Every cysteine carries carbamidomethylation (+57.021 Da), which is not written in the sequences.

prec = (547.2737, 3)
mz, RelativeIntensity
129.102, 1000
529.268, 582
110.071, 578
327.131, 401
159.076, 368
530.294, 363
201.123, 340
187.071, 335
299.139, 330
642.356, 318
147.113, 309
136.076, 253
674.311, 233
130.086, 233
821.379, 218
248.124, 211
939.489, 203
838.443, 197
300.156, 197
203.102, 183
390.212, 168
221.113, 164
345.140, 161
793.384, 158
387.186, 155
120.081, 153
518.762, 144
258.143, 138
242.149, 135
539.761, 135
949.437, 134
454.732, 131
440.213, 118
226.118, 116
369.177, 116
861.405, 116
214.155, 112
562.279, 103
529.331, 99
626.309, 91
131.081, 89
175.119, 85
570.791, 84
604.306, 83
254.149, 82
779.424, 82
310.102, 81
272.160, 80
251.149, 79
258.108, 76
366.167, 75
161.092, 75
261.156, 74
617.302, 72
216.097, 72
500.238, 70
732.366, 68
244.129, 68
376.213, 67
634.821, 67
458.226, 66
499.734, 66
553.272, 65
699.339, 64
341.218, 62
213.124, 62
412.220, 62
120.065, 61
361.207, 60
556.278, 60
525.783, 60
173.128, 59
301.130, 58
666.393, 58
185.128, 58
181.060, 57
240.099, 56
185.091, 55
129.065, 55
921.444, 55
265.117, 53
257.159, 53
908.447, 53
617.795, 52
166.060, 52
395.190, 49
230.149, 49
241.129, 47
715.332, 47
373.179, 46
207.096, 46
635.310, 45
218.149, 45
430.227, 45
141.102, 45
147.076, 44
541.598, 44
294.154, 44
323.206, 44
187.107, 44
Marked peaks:
| m/z | ion |
|---|---|
| 110.071 | immonium H |
| 129.102 | y1-H2O |
| 130.086 | y1-NH3 |
| 131.081 | y2++ |
| 147.113 | y1 |
| 241.129 | b2-NH3 |
| 244.129 | y2-NH3 |
| 261.156 | y2 |
| 327.131 | internal-EQS-H2O |
| 345.140 | internal-EQS |
| 390.212 | b7++ |
| 454.732 | b8++ |
| 499.734 | y8++ |
| 500.238 | y8++ 13C |
| 518.762 | b9++ |
| 529.268 | b5 |
| 541.598 | parent-NH3+++ |
| 553.272 | b10-H2O++ |
| 556.278 | y9++ |
| 562.279 | b10++ |
| 604.306 | y5 |
| 617.302 | b11-H2O++ |
| 617.795 | b11-NH3++ |
| 626.309 | b11++ |
| 642.356 | b6 |
| 715.332 | y6-NH3 |
| 732.366 | y6 |
| 861.405 | y7 |
Peptide call: TRGVDLHEQSQQNK
Confidence: fairly confident, 90%
Chemical formula: C66H110N24O25 | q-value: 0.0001 | Source protein: RAB5B, member RAS onco family (RAB5B, F1MNI4) | Precursor neutral mass: 1638.799 Da

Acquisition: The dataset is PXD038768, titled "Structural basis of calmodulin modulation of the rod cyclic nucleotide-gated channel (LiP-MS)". The sample was sourced from Bos taurus. Recorded for this sample: material: rod outer segment membranes. Digested with trypsin. The peptide ions were fragmented by HCD; the mass spectrometer was Orbitrap Exploris 480.